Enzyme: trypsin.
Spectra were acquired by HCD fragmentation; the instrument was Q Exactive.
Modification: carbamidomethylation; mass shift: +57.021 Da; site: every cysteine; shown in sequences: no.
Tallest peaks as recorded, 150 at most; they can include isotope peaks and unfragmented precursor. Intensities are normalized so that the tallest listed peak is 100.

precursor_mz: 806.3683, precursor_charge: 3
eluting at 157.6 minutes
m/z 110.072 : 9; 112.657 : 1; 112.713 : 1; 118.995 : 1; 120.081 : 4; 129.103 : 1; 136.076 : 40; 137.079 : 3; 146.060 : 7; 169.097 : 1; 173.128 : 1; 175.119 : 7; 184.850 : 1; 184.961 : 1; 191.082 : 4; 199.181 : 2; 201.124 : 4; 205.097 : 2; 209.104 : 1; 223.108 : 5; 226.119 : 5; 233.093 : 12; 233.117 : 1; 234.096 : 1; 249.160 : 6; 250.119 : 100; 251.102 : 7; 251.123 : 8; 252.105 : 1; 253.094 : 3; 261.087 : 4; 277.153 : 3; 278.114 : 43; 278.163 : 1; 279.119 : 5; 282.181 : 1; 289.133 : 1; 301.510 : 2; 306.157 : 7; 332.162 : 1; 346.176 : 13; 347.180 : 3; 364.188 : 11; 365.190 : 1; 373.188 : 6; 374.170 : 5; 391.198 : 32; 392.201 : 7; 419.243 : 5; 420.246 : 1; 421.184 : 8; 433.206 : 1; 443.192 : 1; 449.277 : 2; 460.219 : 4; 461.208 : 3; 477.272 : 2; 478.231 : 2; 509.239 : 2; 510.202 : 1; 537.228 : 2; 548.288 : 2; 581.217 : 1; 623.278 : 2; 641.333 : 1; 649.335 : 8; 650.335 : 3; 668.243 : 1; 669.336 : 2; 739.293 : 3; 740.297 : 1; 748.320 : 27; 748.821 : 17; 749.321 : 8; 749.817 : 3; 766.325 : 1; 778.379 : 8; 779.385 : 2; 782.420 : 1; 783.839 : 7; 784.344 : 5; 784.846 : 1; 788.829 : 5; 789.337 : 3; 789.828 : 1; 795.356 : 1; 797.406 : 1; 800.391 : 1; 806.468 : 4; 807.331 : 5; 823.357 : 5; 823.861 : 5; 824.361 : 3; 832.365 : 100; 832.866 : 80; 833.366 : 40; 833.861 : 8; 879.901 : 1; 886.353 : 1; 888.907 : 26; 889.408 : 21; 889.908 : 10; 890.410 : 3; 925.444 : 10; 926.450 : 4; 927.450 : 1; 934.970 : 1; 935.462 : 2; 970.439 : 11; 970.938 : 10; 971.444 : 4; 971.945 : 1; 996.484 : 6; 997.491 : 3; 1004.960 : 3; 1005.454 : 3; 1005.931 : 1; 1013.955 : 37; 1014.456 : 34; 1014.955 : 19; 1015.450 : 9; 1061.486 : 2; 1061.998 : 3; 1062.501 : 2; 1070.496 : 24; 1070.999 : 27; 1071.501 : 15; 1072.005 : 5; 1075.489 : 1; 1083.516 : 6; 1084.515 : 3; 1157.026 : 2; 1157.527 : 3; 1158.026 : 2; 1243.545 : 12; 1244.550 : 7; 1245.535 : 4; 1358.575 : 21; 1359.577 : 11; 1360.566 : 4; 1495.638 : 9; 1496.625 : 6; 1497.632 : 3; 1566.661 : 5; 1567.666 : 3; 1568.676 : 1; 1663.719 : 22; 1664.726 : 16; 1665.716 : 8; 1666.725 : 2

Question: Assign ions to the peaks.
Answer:
* 175.119 = y1
* 306.157 = y2
* 419.243 = y3
* 548.288 = y4
* 649.335 = y5
* 778.379 = y6
* 925.444 = y7
* 996.484 = y8
* 1083.516 = y9
* 1243.545 = y10
* 1358.575 = y11
* 1495.638 = y12
* 748.320 = y12 2+
* 1566.661 = y13
* 783.839 = y13 2+
* 1663.719 = y14
* 832.365 = y14 2+
* 888.907 = y15 2+
* 970.439 = y16 2+
* 1013.955 = y17 2+
* 1070.496 = y18 2+
* 278.114 = b2
* 391.198 = b3
* 478.231 = b4
* 289.133 = y2-NH3
* 823.357 = y14-H2O 2+
* 879.901 = y15-H2O 2+
* 1061.486 = y18-H2O 2+
* 261.087 = b2-NH3
* 373.188 = b3-H2O
* 374.170 = b3-NH3
* 460.219 = b4-H2O
* 461.208 = b4-NH3
* 623.278 = b5-H2O
* 1157.527 = b10-NH3
* 250.119 = a2
* 169.097 = internal PA
* 173.128 = internal LS-CO
* 201.124 = internal LS
* 209.104 = internal AH
* 223.108 = internal SY-CO
* 233.093 = internal SY-H2O
* 249.160 = internal YL-CO
* 251.102 = internal SY
* 253.094 = internal HD
* 277.153 = internal YL
* 282.181 = internal LPA
* 346.176 = internal YLS-H2O
* 364.188 = internal YLS
* 421.184 = internal PAHD
* 477.272 = internal LSYL
* 581.217 = internal PAHDC
* 668.243 = internal PAHDCS
* 110.072 = H immonium
* 120.081 = F immonium
* 136.076 = Y immonium
* 137.079 = Y immonium iso1
* 234.096 = internal SY-H2O iso1
* 251.123 = a2 iso1
* 252.105 = internal SY iso1
* 279.119 = b2 iso1
* 347.180 = internal YLS-H2O iso1
* 365.190 = internal YLS iso1
* 392.201 = b3 iso1
* 420.246 = y3 iso1
* 650.335 = y5 iso1
* 748.821 = y12 2+ iso1
* 749.321 = y12 2+ iso2
* 749.817 = y12 2+ iso3
* 779.385 = y6 iso1
* 784.344 = y13 2+ iso1
* 784.846 = y13 2+ iso2
* 823.861 = y14-H2O 2+ iso1
* 824.361 = y14-H2O 2+ iso2
* 832.866 = y14 2+ iso1
* 833.366 = y14 2+ iso2
* 833.861 = y14 2+ iso3
* 889.408 = y15 2+ iso1
* 889.908 = y15 2+ iso2
* 890.410 = y15 2+ iso3
* 926.450 = y7 iso1
* 927.450 = y7 iso2
* 970.938 = y16 2+ iso1
* 971.444 = y16 2+ iso2
* 971.945 = y16 2+ iso3
* 997.491 = y8 iso1
* 1014.456 = y17 2+ iso1
* 1014.955 = y17 2+ iso2
* 1015.450 = y17 2+ iso3
* 1070.999 = y18 2+ iso1
* 1071.501 = y18 2+ iso2
* 1072.005 = y18 2+ iso3
* 1084.515 = y9 iso1
* 1244.550 = y10 iso1
* 1359.577 = y11 iso1
* 1567.666 = y13 iso1
* 1568.676 = y13 iso2
* 1664.726 = y14 iso1
* 1665.716 = y14 iso2
* 1666.725 = y14 iso3

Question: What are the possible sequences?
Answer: NYLSYLPAHDCSAFETEIMR (99%)

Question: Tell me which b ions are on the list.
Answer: b2, b3 and b4.

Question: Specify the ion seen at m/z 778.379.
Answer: m/z: 778.379 | Ion: y6 | Description: the last 6 residues (ETEIMR), charge 1+

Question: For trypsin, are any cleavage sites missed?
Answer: None were missed.

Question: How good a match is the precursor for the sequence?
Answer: The calculated m/z equals 806.3682; accordingly, the error equals +0.1 ppm.